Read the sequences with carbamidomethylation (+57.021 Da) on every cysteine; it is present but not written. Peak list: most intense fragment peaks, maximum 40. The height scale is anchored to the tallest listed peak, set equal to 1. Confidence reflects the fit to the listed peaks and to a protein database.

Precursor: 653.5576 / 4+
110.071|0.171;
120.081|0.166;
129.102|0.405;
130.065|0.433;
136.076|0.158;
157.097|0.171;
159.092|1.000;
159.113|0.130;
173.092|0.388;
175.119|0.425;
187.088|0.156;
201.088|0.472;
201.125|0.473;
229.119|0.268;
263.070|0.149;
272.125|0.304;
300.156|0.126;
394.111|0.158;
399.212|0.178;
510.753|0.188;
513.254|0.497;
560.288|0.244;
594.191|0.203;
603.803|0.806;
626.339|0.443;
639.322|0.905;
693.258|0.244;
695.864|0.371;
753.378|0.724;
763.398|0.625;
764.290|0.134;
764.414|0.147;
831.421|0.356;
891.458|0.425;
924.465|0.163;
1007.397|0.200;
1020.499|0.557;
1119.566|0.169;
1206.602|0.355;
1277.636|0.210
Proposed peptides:
1) AEMDM[Oxidation]VAWGVDLASVEQHINSHR (0.60)
2) AEM[Oxidation]DMVAWGVDLASVEQHINSHR (0.40)
Source protein: Desmoplakin (DSP, P15924)
Protein's organism: Homo sapiens
Neutral mass: 2610.201 Da
Marked peaks (top candidate):
159.09,immonium W
639.32,y11^2
603.80,y10^2
753.38,y13^2
763.40,y6
1020.50,y8
513.25,y4
201.13,internal-DL-CO
201.09,b2
626.34,y5
175.12,y1
891.46,y7
129.10,internal-GV-CO
173.09,a2
695.86,y12^2
831.42,y15^2
1206.60,y10
272.13,internal-GVD
229.12,internal-DL
693.26,b6
560.29,y9^2
1277.64,y11
594.19,b5
1007.40,b9
510.75,y8^2
399.21,y3
157.10,internal-GV
110.07,immonium H
1119.57,y9
924.47,y16^2
394.11,internal-MDM[Oxidation]
263.07,internal-DM[Oxidation]
764.29,b7
300.16,internal-DLA

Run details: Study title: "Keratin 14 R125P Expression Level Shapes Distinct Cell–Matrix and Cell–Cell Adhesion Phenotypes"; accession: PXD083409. This one is from Homo sapiens. The study asks how the expression level of the dominant keratin 14 R125P mutation, which causes epidermolysis bullosa simplex, reshapes the adhesome and matrisome. Integrin adhesion complexes were isolated from isogenic human keratinocyte lines expressing defined ratios of wild-type and mutant K14 and quantified by label-free spectral-count proteomics. Recorded for this sample: material: integrin adhesion complexes from keratinocytes; time: 72 h culture; extract: DTBP-crosslinked integrin adhesion complex isolation, in-gel trypsin digestion. Digested with trypsin. Instrument = Q Exactive HF.